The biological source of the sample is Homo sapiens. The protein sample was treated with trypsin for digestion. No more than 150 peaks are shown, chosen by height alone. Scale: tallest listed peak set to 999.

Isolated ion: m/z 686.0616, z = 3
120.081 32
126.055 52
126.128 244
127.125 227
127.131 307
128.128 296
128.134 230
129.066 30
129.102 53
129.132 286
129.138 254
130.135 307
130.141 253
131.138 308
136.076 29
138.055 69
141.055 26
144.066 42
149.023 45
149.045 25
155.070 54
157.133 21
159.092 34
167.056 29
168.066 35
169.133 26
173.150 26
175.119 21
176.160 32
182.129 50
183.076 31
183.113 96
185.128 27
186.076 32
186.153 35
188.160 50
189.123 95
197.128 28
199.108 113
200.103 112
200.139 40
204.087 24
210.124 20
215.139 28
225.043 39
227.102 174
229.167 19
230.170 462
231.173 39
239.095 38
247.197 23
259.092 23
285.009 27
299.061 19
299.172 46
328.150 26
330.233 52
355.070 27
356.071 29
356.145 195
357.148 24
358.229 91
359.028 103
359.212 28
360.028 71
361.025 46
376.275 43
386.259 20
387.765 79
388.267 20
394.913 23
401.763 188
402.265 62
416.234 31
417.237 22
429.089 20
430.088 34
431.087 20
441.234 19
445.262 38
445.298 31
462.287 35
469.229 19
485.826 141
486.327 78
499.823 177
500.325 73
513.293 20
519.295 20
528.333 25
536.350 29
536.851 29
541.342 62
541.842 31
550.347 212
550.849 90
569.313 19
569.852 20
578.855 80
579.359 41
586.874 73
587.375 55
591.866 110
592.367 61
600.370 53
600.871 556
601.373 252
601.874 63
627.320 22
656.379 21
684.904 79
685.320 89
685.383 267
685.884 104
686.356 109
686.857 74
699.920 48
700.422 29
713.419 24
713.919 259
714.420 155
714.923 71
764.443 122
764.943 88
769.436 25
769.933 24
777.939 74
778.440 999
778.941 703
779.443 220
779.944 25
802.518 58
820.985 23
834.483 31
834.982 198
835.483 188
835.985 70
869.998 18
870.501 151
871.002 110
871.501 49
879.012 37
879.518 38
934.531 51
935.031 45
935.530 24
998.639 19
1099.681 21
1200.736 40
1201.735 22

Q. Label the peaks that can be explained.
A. 778.440 is b10^2; 778.941 is b10^2 iso1; 600.871 is b7^2; 230.170 is intact tag; 131.138 is reporter; 127.131 is reporter; 130.135 is reporter; 128.128 is reporter; 129.132 is reporter; 713.919 is b9^2; 129.138 is reporter; 130.141 is reporter; 601.373 is b7^2 iso1; 126.128 is reporter; 128.134 is reporter; 127.125 is reporter; 779.443 is b10^2 iso2; 550.347 is b6^2; 834.982 is b11^2; 356.145 is int(PEE); 835.483 is b11^2 iso1; 401.763 is b3^2; 499.823 is b5^2; 227.102 is int(PE); 714.420 is b9^2 iso1; 870.501 is b12^2; 199.108 is int(TP); 200.103 is int(AQ); 591.866 is b7-H2O^2; 871.002 is b12^2 iso1; 189.123 is y2; 358.229 is b1; 550.849 is b6^2 iso1; 500.325 is b5^2 iso1; 714.923 is b9^2 iso2; 835.985 is b11^2 iso2; 601.874 is b7^2 iso2; 541.342 is b6-H2O^2; 402.265 is b3^2 iso1; 592.367 is b7-H2O^2 iso1; 802.518 is b3; 330.233 is a1; 934.531 is b13^2; 871.501 is b12^2 iso2; 299.172 is y3-H2O; 935.031 is b13^2 iso1; 1200.736 is b7; 231.173 is intact tag iso1; 445.262 is b2; 541.842 is b6-H2O^2 iso1; 445.298 is int(SK[+229.1629]); 197.128 is int(PV); 185.128 is int(IA); 169.133 is int(PV-CO); 328.150 is int(TPE); 779.944 is b10^2 iso3; 769.436 is b10-H2O^2; 935.530 is b13^2 iso2; 769.933 is b10-H2O^2 iso1; 357.148 is int(PEE) iso1; 259.092 is int(EE); 1201.735 is b7 iso1; 1099.681 is b6; 157.133 is int(IA-CO); 998.639 is b5; 469.229 is int(PEEI)

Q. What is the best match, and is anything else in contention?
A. [+229.1629]-QSK[+229.1629]PVTTPEEIAQVA (confidence 0.99)

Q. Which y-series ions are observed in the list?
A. y2.

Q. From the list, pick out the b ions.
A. b1, b2, b3, b5, b6, b7, b9, b10, b11, b12 and b13.